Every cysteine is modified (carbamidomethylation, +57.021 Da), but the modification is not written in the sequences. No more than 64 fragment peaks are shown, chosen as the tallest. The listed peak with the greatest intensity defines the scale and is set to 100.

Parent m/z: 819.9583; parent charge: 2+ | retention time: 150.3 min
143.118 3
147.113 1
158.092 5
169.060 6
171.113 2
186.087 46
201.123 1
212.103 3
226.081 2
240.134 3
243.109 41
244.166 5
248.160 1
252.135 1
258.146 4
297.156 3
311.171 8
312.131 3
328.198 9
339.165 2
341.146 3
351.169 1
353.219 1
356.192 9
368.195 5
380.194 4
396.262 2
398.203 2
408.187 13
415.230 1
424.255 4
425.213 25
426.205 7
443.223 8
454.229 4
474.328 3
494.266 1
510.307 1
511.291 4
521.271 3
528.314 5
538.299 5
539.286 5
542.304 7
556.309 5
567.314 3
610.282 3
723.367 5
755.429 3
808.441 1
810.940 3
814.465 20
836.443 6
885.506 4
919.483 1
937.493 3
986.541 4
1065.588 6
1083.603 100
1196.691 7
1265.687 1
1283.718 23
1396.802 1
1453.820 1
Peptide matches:
* NAGISLPTAPNELLTK | 99%
Modifications: none
Bonds covered: 11 of 15
Species: Homo sapiens
Precursor neutral mass: 1637.902 Da
Stretches of unproven order: N1-A2, P10-E12
Peaks accounted for:
mz,ion
143.118,int. GI-28
147.113,y1
158.092,a2
169.060,b2-17
171.113,int. GI
186.087,b2
201.123,int. IS
212.103,int. PN
226.081,b3-17
240.134,int. GIS-18
243.109,b3
248.160,y2
258.146,int. GIS
328.198,a4
339.165,b4-17
341.146,int. PNE
356.192,b4
415.230,a5
425.213,b5-18
443.223,b5
454.229,int. PNEL
474.328,y4
528.314,a6
538.299,b6-18
539.286,b6-17
542.304,y10^2
556.309,b6
567.314,int. PNELL
610.282,int. PTAPNE
814.465,y7
885.506,y8
986.541,y9
1065.588,y10-18
1083.603,y10
1196.691,y11
1283.718,y12
1396.802,y13
1453.820,y14

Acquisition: The sample was sourced from Homo sapiens. Conditions of this sample: method: Q Exactive, LC-MS/MS. Which fragmentation method? HCD.